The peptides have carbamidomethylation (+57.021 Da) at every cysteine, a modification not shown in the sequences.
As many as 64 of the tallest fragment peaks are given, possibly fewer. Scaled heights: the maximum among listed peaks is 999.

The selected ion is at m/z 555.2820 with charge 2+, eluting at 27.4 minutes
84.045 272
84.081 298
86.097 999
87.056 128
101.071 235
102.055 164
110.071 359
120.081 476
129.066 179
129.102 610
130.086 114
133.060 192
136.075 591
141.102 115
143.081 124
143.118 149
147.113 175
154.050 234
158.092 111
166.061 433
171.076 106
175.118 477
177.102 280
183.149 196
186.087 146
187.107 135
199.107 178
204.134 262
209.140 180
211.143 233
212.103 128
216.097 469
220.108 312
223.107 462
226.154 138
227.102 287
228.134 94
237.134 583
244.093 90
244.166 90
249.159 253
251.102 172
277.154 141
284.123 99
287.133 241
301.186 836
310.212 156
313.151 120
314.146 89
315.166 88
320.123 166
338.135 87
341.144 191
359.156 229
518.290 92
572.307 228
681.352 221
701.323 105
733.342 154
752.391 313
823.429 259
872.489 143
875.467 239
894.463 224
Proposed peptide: TNAAAYITER
Certainty: secure, 99%
Modifications: none | Chemical formula: C47H76N14O17 | Precursor mass error: -1.7 ppm | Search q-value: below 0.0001 | Protein: SnoaL-like domain-containing protein (PTTT1_LOCUS38016, A0A8J9X7L3) | Protein's organism: Phaeodactylum tricornutum | Precursor neutral mass: 1108.549 Da
Labelled peaks: {"175.12": "y1", "518.29": "y4", "681.35": "y5", "752.39": "y6", "823.43": "y7", "894.46": "y8", "216.10": "b2", "287.13": "b3", "158.09": "y1-NH3", "341.14": "b4-NH3", "84.05": "imm(E-H2O)", "86.10": "imm(L/I)", "87.06": "imm(N)", "102.06": "imm(E)", "136.08": "imm(Y)"}

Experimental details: The sample comes from Phaeodactylum tricornutum. Proteins were cut into peptides with trypsin. The data come from Q Exactive Plus.